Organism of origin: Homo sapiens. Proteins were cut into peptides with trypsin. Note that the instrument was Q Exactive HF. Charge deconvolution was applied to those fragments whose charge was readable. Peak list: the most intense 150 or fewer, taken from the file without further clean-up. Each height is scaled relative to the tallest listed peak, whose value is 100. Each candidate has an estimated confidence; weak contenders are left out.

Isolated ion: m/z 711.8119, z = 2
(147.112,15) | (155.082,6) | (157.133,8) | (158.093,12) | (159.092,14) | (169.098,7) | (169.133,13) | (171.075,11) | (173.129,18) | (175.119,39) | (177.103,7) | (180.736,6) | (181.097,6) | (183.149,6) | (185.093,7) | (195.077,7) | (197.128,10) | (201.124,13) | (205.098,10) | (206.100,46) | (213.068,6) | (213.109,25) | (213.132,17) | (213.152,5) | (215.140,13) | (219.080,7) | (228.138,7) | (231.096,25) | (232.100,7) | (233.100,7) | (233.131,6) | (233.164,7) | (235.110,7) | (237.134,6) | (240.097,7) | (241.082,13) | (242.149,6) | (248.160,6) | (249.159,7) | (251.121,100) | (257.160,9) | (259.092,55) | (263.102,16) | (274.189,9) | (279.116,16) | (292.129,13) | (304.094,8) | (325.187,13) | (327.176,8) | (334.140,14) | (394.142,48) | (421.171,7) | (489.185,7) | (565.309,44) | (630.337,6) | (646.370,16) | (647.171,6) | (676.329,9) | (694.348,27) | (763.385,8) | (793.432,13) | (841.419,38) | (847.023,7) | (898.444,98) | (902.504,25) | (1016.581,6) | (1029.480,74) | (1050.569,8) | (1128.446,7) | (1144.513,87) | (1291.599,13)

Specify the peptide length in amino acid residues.
Number of residues: 11.

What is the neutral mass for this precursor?
It comes to 1421.609 Da, via (m/z − 1.00728) × 2.

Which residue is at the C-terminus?
R = arginine.

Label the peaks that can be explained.
175.119 is y1 | 274.189 is y2 | 565.309 is y4 | 694.348 is y5 | 841.419 is y6 | 898.444 is y7 | 1029.480 is y8 | 1144.513 is y9 | 279.116 is b2 | 394.142 is b3 | 158.093 is y1-NH3 | 257.160 is y2-NH3 | 251.121 is a2 | 177.103 is int(GF-CO) | 205.098 is int(GF) | 235.110 is int(FD-CO) | 263.102 is int(FD) | 292.129 is int(YQ) | 304.094 is int(DMG) | 334.140 is int(GFE) | 421.171 is int(EYQ)

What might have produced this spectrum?
MFDMGFEYQVR
ID confidence: 99%
Close rivals: none close